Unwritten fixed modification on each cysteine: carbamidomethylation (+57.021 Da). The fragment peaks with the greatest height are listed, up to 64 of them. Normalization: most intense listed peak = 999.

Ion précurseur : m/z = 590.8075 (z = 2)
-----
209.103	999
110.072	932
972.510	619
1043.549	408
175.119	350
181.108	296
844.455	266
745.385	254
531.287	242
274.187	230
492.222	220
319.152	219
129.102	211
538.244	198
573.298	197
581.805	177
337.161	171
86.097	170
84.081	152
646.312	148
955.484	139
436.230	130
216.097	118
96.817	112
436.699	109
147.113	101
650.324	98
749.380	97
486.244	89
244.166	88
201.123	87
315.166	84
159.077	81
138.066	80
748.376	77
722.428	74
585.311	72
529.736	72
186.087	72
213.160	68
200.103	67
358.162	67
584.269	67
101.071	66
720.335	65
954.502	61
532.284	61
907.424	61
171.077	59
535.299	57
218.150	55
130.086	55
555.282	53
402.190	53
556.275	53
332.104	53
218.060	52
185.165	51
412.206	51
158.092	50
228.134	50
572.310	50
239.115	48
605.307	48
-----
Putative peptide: HAQVVDQEVR [very strong, 99%]
Chemical formula: C49H81N17O17; Intensity explained: 63%; Order not shown by the fragments: Q7-E8
Explained peaks: 101.071 (immonium Q) | 110.072 (immonium H) | 158.092 (y1-NH3) | 175.119 (y1) | 181.108 (a2) | 200.103 (int(AQ)) | 209.103 (b2) | 228.134 (int(QV)) | 274.187 (y2) | 319.152 (b3-H2O) | 337.161 (b3) | 436.230 (b4) | 531.287 (y4) | 535.299 (b5) | 581.805 (precursor-H2O++) | 646.312 (y5) | 650.324 (b6) | 745.385 (y6) | 844.455 (y7) | 907.424 (b8) | 954.502 (y8-H2O) | 955.484 (y8-NH3) | 972.510 (y8) | 1043.549 (y9)

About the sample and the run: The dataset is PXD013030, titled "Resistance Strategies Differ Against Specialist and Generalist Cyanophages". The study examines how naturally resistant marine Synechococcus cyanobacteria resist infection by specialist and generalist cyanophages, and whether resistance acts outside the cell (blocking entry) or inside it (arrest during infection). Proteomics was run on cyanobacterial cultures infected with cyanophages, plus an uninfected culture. Experimental condition: organism: Synechococcus; treatment: uninfected. For digestion, trypsin was used. Instrument and fragmentation method: Q Exactive, HCD.